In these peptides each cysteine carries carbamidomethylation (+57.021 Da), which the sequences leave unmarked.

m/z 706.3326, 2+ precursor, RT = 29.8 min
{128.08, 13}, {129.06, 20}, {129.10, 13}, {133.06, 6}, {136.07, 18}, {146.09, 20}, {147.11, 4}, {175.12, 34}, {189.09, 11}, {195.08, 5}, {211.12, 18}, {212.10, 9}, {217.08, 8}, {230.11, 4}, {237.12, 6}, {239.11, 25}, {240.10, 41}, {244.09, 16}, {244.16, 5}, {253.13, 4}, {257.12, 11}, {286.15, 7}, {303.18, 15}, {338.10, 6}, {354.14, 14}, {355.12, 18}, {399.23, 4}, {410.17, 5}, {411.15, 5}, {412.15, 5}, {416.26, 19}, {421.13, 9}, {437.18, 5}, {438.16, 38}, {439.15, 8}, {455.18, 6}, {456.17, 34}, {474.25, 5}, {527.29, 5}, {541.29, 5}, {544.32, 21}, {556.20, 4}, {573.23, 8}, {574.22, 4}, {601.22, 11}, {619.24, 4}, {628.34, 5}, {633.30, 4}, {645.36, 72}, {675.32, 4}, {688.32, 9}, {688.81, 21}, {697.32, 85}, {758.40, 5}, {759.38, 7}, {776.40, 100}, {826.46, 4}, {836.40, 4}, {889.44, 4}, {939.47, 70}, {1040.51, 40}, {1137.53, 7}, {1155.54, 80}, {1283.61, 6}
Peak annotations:
mz,ion
136.07,immonium Y
175.12,y1
189.09,int. DT-CO
212.10,int. TQ-H2O
217.08,int. DT
230.11,int. TQ
239.11,b2-H2O
240.10,b2-NH3
244.09,int. QD
257.12,b2
286.15,y2-NH3
303.18,y2
354.14,b3-H2O
355.12,b3-NH3
399.23,y3-NH3
416.26,y3
455.18,b4-H2O
456.17,b4-NH3
527.29,y4-NH3
544.32,y4
619.24,b5-NH3
628.34,y5-NH3
633.30,y10-H2O++
645.36,y5
697.32,prec-H2O++
758.40,y6-H2O
759.38,y6-NH3
776.40,y6
939.47,y7
1040.51,y8
1137.53,y9-H2O
1155.54,y9
1283.61,y10
Best match: QQDTYMTQLQR - 99%
Modifications: none | Share of listed intensity explained: 74% | Bond coverage: 10 of 10 | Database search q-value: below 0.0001 | Observed mass: 1410.651 Da | Residues the ladder does not order: none

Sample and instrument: Digestion was done with trypsin. Acquisition: HCD on Orbitrap Exploris 480.